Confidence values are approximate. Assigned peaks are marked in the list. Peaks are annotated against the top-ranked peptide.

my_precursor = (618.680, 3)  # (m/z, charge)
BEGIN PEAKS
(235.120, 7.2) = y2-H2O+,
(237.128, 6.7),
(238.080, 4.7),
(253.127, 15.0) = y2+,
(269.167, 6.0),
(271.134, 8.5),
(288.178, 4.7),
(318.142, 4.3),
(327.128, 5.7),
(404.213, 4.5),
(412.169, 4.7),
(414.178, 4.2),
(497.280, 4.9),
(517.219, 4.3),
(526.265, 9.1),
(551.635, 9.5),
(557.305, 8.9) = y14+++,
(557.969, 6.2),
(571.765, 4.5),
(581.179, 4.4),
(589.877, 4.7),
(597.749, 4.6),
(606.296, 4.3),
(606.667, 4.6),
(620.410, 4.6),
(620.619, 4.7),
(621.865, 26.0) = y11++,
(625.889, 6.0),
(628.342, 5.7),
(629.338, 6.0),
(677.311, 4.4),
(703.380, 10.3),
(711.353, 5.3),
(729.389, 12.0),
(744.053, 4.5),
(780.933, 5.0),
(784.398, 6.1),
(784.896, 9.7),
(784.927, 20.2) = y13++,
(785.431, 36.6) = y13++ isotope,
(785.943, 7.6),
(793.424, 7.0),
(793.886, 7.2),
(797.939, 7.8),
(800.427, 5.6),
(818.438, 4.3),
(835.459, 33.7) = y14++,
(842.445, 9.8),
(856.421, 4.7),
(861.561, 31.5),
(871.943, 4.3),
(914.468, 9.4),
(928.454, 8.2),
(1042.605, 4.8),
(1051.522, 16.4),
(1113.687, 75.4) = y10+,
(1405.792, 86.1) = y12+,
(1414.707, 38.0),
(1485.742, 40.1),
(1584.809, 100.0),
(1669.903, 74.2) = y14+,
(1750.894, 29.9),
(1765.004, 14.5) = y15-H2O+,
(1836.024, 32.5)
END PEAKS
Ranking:
#1 ALTYYEPGLRPVLKPH, 90%
Chemical formula: C88H136N22O22; Calculated mass: 1853.0200 Da; Share of listed intensity explained: 41%; Cleavages seen: 6 of 15; Protein match: Small ribosomal subunit protein uS9 (rpsI, B8H554); Protein positions: 113-128; Taxon: Caulobacter vibrioides; Residues the ladder does not order: A1-L2, P7-K14, P15-H16

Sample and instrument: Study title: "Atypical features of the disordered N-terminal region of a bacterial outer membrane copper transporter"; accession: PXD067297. The analysed material came from Caulobacter vibrioides NA1000. Sample details: strain: NA1000; medium: PYE. Digestion enzyme: trypsin. Mass spectrometer used: timsTOF Pro.